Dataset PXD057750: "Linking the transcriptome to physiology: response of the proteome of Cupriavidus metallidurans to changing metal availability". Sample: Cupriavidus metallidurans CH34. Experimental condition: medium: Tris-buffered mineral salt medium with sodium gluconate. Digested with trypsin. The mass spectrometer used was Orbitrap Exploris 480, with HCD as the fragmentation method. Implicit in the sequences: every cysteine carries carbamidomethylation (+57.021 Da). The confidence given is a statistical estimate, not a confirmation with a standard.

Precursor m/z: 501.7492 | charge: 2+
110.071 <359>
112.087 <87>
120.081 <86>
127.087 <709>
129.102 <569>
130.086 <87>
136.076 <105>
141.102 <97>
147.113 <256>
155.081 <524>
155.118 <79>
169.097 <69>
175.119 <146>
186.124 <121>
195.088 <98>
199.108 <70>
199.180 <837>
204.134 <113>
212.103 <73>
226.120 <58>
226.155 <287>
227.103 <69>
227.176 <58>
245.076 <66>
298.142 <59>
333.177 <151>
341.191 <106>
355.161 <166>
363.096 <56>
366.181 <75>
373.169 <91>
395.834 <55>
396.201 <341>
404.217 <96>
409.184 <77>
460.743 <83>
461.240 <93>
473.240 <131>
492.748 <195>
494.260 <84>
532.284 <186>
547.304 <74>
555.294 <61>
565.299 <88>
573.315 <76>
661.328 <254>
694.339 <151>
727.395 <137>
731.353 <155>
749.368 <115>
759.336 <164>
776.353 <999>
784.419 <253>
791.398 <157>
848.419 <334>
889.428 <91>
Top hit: GPGPEASM(ox)LK (prob. 0.99)
Molecular formula: C42H71N11O15S
Monoisotopic mass: 1001.4852 Da
Matched intensity: 42%
Bond coverage: 7 of 9
Residues the ladder does not order: S7-L9
Peaks accounted for: 127.09 -> a2+, 129.10 -> y1-H2O+, 155.08 -> b2+, 396.20 -> y7++, 848.42 -> y8+, 147.11 -> y1+, 784.42 -> y8-CH4SO+, 492.75 -> precursor-H2O++, 355.16 -> int GPEA, 791.40 -> y7+, 694.34 -> y6+, 727.40 -> y7-CH4SO+, 473.24 -> y9++, 565.30 -> y5+, 130.09 -> y1-NH3+, 494.26 -> y4+, 212.10 -> b3+, 298.14 -> int PEA